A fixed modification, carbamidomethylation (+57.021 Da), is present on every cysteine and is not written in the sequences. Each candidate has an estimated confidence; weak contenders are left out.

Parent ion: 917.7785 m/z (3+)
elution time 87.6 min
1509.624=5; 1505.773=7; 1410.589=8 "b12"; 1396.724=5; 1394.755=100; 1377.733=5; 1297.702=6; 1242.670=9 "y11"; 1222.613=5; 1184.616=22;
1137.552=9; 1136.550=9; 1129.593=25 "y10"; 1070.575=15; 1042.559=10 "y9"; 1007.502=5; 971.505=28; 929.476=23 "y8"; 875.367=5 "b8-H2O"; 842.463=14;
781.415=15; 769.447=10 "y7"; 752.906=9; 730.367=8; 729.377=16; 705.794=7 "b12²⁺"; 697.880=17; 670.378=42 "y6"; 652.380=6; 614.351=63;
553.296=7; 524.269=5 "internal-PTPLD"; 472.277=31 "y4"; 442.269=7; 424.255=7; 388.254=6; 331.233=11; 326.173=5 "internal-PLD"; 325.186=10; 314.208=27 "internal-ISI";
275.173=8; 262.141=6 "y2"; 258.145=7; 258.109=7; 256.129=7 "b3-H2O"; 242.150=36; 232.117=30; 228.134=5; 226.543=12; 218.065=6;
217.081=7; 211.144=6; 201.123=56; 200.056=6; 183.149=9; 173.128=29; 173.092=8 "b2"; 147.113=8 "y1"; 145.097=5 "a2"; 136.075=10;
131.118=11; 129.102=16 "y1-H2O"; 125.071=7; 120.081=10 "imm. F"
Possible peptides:
  ATTDFDELKNCDVISICVPTPLDK (confidence 0.90)
Precursor error: -0.2 ppm | Explained intensity: 29% | Source protein: Nucleotide sugar dehydrogenase (Ferpe_0090, H9U9Q9) | Residues: 76-99 | Species: Fervidobacterium pennivorans | Neutral mass: 2750.314 Da | Order taken from the database: A1-T2, T3-D12, P19-T20, P21-L22

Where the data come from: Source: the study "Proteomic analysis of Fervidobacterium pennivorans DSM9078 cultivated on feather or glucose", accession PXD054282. Taxonomy: Fervidobacterium pennivorans DSM 9078. Sample conditions: strain: DSM 9078; genome: CP003260. Peptides were produced with trypsin as the protease. Which instrument? Orbitrap Exploris 480.